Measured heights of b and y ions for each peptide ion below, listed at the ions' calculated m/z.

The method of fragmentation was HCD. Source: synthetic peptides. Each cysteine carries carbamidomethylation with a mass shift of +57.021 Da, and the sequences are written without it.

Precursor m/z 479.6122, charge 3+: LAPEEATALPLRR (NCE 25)
626.854;999 <y11^2>
513.806;187 <y9^2>
578.328;167 <y10^2>
185.128;104 <b2>
662.373;83 <y12^2>
449.285;42 <y8^2>

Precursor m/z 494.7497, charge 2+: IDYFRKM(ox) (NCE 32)
875.408;999 <y6>
760.381;760 <y5>
380.694;597 <y5^2>
597.318;478 <y4>
438.208;413 <y6^2>
229.118;391 <b2>
166.053;337 <y1>
450.249;152 <y3>
294.148;76 <y2>
823.446;76 <b6>

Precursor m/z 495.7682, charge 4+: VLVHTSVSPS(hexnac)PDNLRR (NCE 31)
213.160;999 <b2>
279.677;460 <y4^2>
449.287;290 <b4>
175.119;270 <y1>
385.717;220 <y6^2>
558.347;210 <y4>
579.299;200 <y8^2>
550.335;160 <b5>
766.389;130 <y12^2>
715.865;110 <y11^2>
637.367;90 <b6>
312.228;70 <b3>
622.815;70 <y9^2>
477.579;60 <y11^3>
736.435;60 <b7>
770.427;60 <y6>
823.467;60 <b8>
589.971;30 <y14^3>

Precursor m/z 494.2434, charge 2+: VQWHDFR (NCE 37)
322.187;999 <y2>
760.353;430 <y5>
574.273;280 <y4>
228.134;180 <b2>
287.640;180 <y4^2>
437.214;180 <y3>
175.119;140 <y1>
888.411;60 <y6>
380.680;30 <y5^2>
407.188;20 <b6^2>

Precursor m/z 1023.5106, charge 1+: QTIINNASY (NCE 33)
230.114;999 <b2>
343.198;913 <b3>
456.282;228 <b4>
182.081;185 <y1>
269.113;128 <y2>
684.367;114 <b6>

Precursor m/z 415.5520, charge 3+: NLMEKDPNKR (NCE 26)
509.261;999 <y8^2>
257.658;440 <y4^2>
514.310;330 <y4>
443.741;160 <y7^2>
565.803;160 <y9^2>
379.219;150 <y6^2>
629.337;110 <y5>
228.134;100 <b2>
175.119;70 <y1>
731.339;70 <b6>
757.432;70 <y6>
417.257;60 <y3>
886.474;40 <y7>
303.214;20 <y2>
359.175;20 <b3>
535.769;10 <b9^2>

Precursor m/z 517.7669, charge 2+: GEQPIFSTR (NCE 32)
720.404;999 <y6>
187.071;210 <b2>
510.267;200 <y4>
363.199;110 <y3>
848.462;90 <y7>
175.119;80 <y1>
315.130;80 <b3>
360.706;80 <y6^2>
623.351;60 <y5>
276.167;30 <y2>
759.367;20 <b7>
412.183;10 <b4>

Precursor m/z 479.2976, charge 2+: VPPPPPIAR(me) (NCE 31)
761.467;999 <y7>
381.237;420 <y7^2>
429.763;380 <y8^2>
664.414;350 <y6>
332.711;320 <y6^2>
197.128;220 <b2>
567.361;160 <y5>
284.184;140 <y5^2>
470.309;50 <y4>
189.135;20 <y1>
235.658;20 <y4^2>
294.181;20 <b3>
858.520;20 <y8>

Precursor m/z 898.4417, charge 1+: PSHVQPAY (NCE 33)
549.278;999 <b5>
322.151;869 <b3>
421.219;779 <b4>
253.118;250 <y2>
350.171;210 <y3>
478.230;150 <y4>
714.357;150 <y6>
717.368;100 <b7>
182.081;80 <y1>
646.331;60 <b6>

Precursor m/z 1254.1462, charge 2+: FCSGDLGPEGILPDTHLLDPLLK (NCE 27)
470.334;999 <y4>
1261.715;559 <y11>
1374.799;240 <y12>
1246.577;180 <b12>
971.056;170 <y18^2>
1133.493;130 <b11>
585.361;110 <y5>
914.514;110 <y17^2>
1049.635;110 <y9>
737.292;100 <b7>
1828.021;100 <y17>
680.271;90 <b6>
1544.905;90 <y14>
1771.000;90 <y16>
567.187;70 <b5>
1100.597;70 <y21^2>
1181.093;70 <b22^2>
886.004;60 <y16^2>
963.388;60 <b9>
260.197;50 <y2>
308.106;50 <b2>
698.445;50 <y6>
811.529;40 <y7>
1020.409;40 <b10>
1057.081;40 <y20^2>
948.588;30 <y8>
1124.551;30 <b21^2>
1487.883;30 <y13>
1019.483;20 <b19^2>
1028.570;20 <y19^2>
1164.662;20 <y10>
1458.657;20 <b14>
1809.848;20 <b17>
1922.932;20 <b18>
1941.106;20 <y18>
373.281;10 <y3>
395.138;10 <b3>
1696.764;10 <b16>

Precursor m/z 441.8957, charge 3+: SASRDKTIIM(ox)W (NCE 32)
205.097;999 <y1>
159.076;809 <b2>
645.331;761 <b6>
373.693;571 <b7^2>
859.463;571 <b8>
430.235;523 <b8^2>
517.237;523 <b5>
352.133;380 <y2>
746.379;380 <b7>
486.777;333 <b9^2>
402.210;190 <b4>
560.295;143 <b10^2>
972.547;95 <b9>